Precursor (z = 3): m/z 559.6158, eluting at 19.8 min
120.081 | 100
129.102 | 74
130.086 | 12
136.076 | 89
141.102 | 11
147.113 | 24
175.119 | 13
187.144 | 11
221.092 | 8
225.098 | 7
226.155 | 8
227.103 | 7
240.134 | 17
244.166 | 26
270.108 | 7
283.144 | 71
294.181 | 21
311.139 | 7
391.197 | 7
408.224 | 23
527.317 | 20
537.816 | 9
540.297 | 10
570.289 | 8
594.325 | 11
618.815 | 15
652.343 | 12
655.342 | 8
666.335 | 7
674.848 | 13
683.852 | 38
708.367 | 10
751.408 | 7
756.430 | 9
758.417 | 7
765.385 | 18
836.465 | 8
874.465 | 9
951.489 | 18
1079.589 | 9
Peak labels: 147.113 = y1; 294.181 = y2; 408.224 = y3; 594.325 = y5; 708.367 = y6; 836.465 = y7; 951.489 = y8; 1079.589 = y9; 540.297 = y9(2+); 655.342 = y11(2+); 683.852 = y12(2+); 765.385 = y13(2+); 311.139 = b2; 129.102 = y1-18; 130.086 = y1-17; 391.197 = y3-17; 674.848 = y12-18(2+); 283.144 = a2; 221.092 = internal YG; 120.081 = F immonium; 136.076 = Y immonium
Best candidate: FYGTEKDKNSVNFK 99%
Chemical formula: C76H113N19O24; Calculated mass: 1675.8206 Da; Cleavages seen: 11 of 13; Protein match: X-ray repair cross-complementing protein 6 (XRCC6, P12956); Protein positions: 87-100; Order taken from the database: T4-E5, S10-V11

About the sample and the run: The origin of the sample is Homo sapiens. The sample: clinical group: histologically normal; time: adult; material: natural killer cells; extract: basic reversed-phase peptide fractionation; method: basic reversed-phase fractionation, LTQ Orbitrap Elite; fraction: 14. Precursor fragmentation: HCD.